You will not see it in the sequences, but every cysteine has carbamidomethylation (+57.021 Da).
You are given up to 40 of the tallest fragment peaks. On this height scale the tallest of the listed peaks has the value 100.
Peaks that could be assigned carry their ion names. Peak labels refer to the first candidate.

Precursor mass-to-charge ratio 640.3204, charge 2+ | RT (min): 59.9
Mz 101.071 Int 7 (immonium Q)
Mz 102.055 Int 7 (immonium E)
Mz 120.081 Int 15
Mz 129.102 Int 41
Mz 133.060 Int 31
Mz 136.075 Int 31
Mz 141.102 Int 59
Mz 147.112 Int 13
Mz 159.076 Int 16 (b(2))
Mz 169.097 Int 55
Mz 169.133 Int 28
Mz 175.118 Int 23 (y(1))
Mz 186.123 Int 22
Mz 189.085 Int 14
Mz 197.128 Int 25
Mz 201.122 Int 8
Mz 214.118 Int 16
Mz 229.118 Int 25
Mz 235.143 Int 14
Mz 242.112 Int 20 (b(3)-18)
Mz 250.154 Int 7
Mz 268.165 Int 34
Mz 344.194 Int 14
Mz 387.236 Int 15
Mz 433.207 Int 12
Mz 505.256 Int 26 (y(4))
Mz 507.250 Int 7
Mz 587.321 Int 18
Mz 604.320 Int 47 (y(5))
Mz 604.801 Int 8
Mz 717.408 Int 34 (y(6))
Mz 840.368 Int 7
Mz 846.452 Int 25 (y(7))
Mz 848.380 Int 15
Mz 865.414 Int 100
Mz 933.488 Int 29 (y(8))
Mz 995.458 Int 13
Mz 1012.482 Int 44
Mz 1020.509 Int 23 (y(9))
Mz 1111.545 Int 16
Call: GTTSSEIVQMAR
Conf.: 99%
Modified residues: none; Molecular formula: C51H90N16O20S; Theoretical neutral mass: 1278.6238 Da; Error: +1.9 ppm; Observed mass: 1278.626 Da

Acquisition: The protein sample was treated with trypsin for digestion. Measured on Q Exactive HF (HCD).